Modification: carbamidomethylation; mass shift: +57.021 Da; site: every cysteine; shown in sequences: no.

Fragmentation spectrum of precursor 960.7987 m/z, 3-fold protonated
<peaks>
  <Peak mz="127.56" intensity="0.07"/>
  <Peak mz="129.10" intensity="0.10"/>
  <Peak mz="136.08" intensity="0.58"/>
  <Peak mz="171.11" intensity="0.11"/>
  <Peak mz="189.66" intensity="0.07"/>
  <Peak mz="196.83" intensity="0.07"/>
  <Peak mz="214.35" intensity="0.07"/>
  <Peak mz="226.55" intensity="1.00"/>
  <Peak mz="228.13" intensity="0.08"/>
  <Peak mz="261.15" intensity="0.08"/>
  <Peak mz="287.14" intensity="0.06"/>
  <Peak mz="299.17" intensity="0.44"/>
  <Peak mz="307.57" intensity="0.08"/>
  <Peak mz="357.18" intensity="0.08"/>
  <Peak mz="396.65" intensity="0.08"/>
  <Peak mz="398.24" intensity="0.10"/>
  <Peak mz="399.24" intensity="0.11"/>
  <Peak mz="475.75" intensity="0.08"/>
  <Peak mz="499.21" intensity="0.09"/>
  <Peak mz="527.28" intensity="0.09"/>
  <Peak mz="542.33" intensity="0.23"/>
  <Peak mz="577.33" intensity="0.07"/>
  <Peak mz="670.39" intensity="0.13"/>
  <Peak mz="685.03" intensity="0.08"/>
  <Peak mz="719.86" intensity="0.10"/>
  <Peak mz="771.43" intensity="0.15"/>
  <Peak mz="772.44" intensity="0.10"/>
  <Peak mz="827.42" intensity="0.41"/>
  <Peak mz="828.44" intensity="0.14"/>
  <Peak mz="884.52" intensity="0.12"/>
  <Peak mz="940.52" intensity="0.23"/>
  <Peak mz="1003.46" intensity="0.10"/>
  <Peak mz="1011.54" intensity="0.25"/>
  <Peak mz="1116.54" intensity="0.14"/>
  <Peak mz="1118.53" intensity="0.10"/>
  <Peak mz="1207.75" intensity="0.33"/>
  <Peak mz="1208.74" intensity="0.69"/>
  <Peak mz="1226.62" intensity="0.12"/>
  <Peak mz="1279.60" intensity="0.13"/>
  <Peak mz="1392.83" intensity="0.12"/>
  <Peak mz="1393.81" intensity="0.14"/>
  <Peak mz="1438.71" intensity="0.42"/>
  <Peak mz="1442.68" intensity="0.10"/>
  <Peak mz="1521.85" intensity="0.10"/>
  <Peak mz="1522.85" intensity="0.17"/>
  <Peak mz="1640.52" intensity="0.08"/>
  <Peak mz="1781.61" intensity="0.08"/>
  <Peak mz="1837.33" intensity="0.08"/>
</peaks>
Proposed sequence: TKEELESDAIYYPDSQAISYSTLTR - highly likely, 90%
Monoisotopic mass: 2879.3713 Da; Cleavages seen: 9 of 24; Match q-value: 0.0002
Identified fragments:
m/z 577.33: y5
m/z 827.42: y7 +SY
m/z 940.52: y8 +I
m/z 1011.54: y9 +A
m/z 1226.62: y11 +SQ
m/z 1438.71: y13 +PD
m/z 719.86: y13^2
m/z 1003.46: b9
m/z 1116.54: b10 +I
m/z 1279.60: b11 +Y
m/z 1442.68: b12 +Y
m/z 357.18: b6-NH3^2
m/z 499.21: internal PDSQA
m/z 136.08: immonium Y
Probable co-eluting peptide: AVQVEGQPIILTGAPALNK (2+, m/z 960.05): b2 171.11, b3 299.17, b4 398.24, b5 527.28, y5 542.33, y8 771.43, y9 884.52, y15 1521.85

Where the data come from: Material from Fomitopsis pinicola was analysed. The digesting enzyme was trypsin. Instrument for these spectra: Orbitrap Exploris 480.